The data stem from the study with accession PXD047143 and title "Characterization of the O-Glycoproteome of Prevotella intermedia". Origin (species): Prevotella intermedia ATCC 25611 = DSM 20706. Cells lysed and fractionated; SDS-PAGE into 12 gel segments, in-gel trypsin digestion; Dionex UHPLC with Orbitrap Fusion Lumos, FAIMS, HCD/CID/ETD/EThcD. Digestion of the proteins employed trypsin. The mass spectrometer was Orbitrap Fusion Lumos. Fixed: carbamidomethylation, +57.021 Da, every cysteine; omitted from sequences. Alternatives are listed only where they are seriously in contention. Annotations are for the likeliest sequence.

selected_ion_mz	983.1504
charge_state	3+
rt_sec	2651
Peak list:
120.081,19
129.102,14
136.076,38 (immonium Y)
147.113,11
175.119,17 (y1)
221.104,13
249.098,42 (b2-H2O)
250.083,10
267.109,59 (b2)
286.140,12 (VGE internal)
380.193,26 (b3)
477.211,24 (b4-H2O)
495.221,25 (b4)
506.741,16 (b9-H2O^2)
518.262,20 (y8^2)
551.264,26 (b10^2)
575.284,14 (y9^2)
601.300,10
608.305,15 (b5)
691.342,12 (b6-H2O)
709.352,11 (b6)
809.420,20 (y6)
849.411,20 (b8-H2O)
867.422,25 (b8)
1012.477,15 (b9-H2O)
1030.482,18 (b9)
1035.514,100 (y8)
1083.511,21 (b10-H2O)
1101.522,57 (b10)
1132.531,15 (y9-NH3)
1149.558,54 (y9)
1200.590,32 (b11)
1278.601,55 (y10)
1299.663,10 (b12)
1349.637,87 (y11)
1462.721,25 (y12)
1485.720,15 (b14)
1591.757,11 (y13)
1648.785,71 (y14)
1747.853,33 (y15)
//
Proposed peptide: EHIDLTGTYAVVGEIAENPETM[Dioxidation]KIER, moderate, 70%
Observed mass: 2946.429 Da